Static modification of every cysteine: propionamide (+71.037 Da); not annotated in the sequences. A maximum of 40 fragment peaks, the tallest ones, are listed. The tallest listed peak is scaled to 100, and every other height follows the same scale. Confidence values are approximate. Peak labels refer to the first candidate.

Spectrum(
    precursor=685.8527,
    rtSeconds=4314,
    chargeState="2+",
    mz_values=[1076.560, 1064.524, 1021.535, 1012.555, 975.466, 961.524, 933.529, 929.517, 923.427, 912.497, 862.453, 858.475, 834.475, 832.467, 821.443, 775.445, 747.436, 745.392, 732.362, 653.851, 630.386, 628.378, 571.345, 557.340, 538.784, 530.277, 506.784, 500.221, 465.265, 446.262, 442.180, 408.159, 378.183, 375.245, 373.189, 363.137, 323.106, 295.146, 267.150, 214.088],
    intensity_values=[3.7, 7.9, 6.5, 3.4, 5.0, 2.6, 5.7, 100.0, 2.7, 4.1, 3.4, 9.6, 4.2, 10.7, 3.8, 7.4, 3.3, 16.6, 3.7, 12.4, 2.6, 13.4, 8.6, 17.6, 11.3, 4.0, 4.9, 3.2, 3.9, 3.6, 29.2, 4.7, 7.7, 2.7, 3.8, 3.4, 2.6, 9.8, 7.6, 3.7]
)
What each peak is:
ion	m/z
y5	557.340
y6	628.378
y7	775.445
y8	832.467
y9	929.517
y9^2+	465.265
y10	1076.560
y10^2+	538.784
b2	295.146
b3	442.180
y9-17	912.497
y10-64	1012.555
y10-64^2+	506.784
b3-64	378.183
a2	267.150
precursor-64^2+	653.851
internal PGFA	373.189
Possible peptides:
#1 FFM(+15.99)PGFAPLTAR [firm, 99%]
Molecular formula: C66H95N15O15S
Theoretical neutral mass: 1369.6853 Da
Precursor mass error: +4.1 ppm
Explained intensity: 69%
Bond coverage: 6 of 11
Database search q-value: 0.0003
Protein: Tubulin beta-3 chain (TUBB3, Q13509)
Position in protein: 265-276
Organism: Homo sapiens
Measured neutral mass: 1369.691 Da
Termini: one end was not made by the enzyme
Order not fixed by the main ion series: P8-R12

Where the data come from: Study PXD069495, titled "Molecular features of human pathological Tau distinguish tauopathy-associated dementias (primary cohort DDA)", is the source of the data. The analysed material came from Homo sapiens. The protein sample was treated with trypsin for digestion. What were the spectra measured on? timsTOF Pro.